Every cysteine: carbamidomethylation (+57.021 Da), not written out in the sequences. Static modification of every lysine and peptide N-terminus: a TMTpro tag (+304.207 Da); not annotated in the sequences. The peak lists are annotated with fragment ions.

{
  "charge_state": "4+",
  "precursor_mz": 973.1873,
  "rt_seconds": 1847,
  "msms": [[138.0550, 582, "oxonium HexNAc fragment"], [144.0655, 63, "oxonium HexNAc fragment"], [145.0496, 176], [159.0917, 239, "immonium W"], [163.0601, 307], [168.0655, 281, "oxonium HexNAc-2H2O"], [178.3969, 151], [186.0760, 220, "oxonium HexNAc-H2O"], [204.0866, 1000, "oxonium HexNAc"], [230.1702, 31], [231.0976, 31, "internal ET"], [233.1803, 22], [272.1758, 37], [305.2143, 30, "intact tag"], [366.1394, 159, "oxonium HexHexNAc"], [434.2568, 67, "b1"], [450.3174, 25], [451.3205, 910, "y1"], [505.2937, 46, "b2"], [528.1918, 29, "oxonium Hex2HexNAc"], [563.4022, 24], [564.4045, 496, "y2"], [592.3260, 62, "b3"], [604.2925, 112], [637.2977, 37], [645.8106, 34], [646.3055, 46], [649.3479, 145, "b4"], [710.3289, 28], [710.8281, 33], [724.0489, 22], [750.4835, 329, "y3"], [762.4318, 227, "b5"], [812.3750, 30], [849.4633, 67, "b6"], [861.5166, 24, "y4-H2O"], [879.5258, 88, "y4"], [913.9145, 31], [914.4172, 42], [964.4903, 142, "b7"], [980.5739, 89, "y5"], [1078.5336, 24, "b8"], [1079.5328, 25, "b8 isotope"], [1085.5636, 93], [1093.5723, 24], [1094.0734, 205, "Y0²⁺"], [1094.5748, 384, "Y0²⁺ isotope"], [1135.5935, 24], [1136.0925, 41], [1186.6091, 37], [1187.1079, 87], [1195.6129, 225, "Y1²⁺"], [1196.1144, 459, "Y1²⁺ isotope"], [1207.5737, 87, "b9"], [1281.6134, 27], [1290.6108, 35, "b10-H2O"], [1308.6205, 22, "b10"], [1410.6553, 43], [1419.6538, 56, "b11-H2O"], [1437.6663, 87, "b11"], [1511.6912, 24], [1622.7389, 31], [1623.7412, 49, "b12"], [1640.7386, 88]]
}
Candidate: EASGLSDN[+1702.5813]ETEWLK
Confidence: fairly confident, 90%
PTMs: an N-glycan of composition HexNAc2Hex8 on N8
Theoretical neutral mass: 3888.7166 Da
Precursor error: +0.9 ppm
Backbone bonds with an ion: 13 of 13
Source protein: Lysophospholipase 1 (PLB1, P39105)
Protein's organism: Saccharomyces cerevisiae

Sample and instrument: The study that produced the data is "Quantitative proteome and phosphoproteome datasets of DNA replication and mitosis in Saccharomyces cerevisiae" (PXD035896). Species sampled: Saccharomyces cerevisiae. Conditions of this sample: strain: W303; material: cells; genotype: wild type; medium: YEPD (yeast extract, peptone, glucose); method: TMT isobaric labelling. Proteolysis was carried out with trypsin. The fragmentation method was HCD.